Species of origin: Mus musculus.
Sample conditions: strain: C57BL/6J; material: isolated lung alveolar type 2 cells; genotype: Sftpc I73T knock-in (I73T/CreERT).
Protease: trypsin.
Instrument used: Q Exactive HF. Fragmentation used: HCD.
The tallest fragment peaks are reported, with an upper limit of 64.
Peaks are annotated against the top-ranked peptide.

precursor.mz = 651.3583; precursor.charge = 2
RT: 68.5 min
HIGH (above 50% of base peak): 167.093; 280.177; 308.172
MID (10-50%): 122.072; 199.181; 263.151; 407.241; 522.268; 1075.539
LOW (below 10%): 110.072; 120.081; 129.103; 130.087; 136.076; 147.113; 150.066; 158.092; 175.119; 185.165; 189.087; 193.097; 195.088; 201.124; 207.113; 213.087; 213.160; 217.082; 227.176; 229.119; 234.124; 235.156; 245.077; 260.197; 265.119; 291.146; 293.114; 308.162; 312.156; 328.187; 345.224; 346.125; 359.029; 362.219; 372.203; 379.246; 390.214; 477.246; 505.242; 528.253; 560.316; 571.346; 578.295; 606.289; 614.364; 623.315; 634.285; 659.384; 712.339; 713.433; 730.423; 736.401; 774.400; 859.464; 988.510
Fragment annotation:
m/z 158.092: y1-NH3
m/z 175.119: y1
m/z 199.181: a2
m/z 227.176: b2
m/z 345.224: y3
m/z 560.316: y5
m/z 659.384: y6
m/z 730.423: y7
m/z 859.464: y8
m/z 988.510: y9
m/z 1075.539: y10
Sequence: LISEEAVTNGLR
Est. probability: 90%
Modifications: none
Calculated mass: 1300.6987 Da
Intensity explained: 11%
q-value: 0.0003
Neutral mass: 1300.702 Da